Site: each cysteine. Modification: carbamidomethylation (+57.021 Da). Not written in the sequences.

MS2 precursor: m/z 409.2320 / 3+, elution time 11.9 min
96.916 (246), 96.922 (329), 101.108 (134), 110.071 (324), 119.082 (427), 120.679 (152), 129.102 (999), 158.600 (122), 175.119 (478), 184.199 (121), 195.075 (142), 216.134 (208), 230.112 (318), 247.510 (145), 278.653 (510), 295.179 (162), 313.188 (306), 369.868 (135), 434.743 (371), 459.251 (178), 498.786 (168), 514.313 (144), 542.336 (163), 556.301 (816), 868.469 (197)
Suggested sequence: TQKPSKPFHR
Match confidence: 99%
Chemical formula: C55H88N18O14 | Theoretical neutral mass: 1224.6727 Da | Explained intensity: 57% | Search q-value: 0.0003 | Protein match: Zinc finger CCHC domain-containing protein 7 (ZCCHC7, Q8N3Z6) | Protein positions: 488-497
Peak annotations: 101.108 (immonium K), 110.071 (immonium H), 175.119 (y1), 216.134 (int SK), 230.112 (b2), 278.653 (y4^2), 295.179 (int KPS-H2O), 313.188 (int KPS), 434.743 (y7^2), 459.251 (y3), 498.786 (y8^2), 556.301 (y4), 868.469 (y7)

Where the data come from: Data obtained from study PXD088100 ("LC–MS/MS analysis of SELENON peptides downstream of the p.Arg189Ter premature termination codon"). The sample was obtained from Homo sapiens. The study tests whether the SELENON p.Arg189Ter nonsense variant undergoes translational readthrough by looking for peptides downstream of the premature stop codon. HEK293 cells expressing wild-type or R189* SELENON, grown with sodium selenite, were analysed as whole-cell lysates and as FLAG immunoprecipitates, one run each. Conditions of this sample: strain: HEK293; material: cultured cells; genotype: expressing SELENON R189* nonsense variant (FLAG-tagged); treatment: sodium selenite; dose: 1 µM; extract: FLAG immunoprecipitation, gel-separated. Enzymatic digestion was performed using trypsin. MS2 spectra: HCD, acquired on Q Exactive.